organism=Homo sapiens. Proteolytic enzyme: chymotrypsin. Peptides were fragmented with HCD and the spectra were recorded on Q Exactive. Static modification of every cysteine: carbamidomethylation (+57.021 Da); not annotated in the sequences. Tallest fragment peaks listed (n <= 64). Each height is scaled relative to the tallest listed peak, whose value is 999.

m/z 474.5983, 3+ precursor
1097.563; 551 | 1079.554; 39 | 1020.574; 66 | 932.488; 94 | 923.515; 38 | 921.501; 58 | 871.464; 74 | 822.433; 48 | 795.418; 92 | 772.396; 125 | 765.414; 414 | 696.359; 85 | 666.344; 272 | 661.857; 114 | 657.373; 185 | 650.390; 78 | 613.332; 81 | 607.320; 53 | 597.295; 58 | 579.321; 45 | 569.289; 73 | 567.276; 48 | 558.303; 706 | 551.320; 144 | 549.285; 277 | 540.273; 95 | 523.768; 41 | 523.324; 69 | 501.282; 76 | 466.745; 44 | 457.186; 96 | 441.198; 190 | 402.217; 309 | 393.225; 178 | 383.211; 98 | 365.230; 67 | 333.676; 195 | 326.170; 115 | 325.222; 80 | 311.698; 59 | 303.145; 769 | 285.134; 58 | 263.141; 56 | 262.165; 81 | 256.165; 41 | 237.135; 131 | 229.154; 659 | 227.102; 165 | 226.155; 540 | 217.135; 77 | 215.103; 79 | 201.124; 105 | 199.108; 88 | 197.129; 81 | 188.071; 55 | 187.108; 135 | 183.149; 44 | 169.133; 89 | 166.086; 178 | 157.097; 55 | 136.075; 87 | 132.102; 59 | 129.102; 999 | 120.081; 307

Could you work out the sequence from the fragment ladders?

Neutral mass 1420.773 Da (precursor m/z 474.5983, 3+).

y series, read from the C-terminus, starting from water plus a proton (19.018):
y1 166.086: +147.068 = F
y2 303.145: +137.059 = H
y3 402.217: +99.072 = V
y4 501.282: +99.065 = V
y5 558.303: +57.021 = G
y6 657.373: +99.070 = V
y7 772.396: +115.023 = D
y8 871.464: +99.068 = V
y10 1097.563: +226.099 = perhaps E + P (order unknown)
From the final y ion to the whole peptide (MH+): 324.22 = a gap that this step does not resolve

The b series is read from the N-terminus and starts from a proton (1.007):
b2 197.129: +196.122 = perhaps P + V (order unknown)
b3 325.222: +128.093 = K
b5 551.320: +226.098 = perhaps E + P (order unknown)
b6 650.390: +99.070 = V
b7 765.414: +115.024 = D
b ion 921.501: +156.087 = perhaps R, or G + V (order unknown)
b ion 1020.574: +99.073 = V
(MH+ - H2O) less the final b ion: 383.20 = a gap that this step does not resolve

These singly charged ions give only part of the sequence: <196.122>K<226.098>VDVGVVHF.

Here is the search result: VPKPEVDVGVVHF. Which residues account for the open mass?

196.122: VP, 196.121 by calculation
226.098: PE, 226.095 by calculation
Peptide mass: 1420.771 Da (calculated).

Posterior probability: 0.99
Fragment ions: 120.081 is imm. F | 129.102 is internal VG-CO | 157.097 is internal VG | 166.086 is y1 | 169.133 is a2 | 187.108 is internal VD-CO | 197.129 is b2 | 199.108 is internal PE-CO | 215.103 is internal VD | 226.155 is internal PK | 227.102 is internal PE | 237.135 is internal VH | 256.165 is internal VGV | 285.134 is y2-H2O | 303.145 is y2 | 325.222 is b3 | 326.170 is internal PEV | 383.211 is b7++ | 393.225 is internal GVVH | 402.217 is y3 | 441.198 is internal PEVD | 501.282 is y4 | 523.324 is a5 | 549.285 is y10++ | 551.320 is b5 | 558.303 is y5 | 613.332 is y11++ | 650.390 is b6 | 657.373 is y6 | 661.857 is y12++ | 666.344 is internal PKPEVD | 765.414 is b7 | 772.396 is y7 | 871.464 is y8 | 921.501 is b9 | 1020.574 is b10 | 1079.554 is y10-H2O | 1097.563 is y10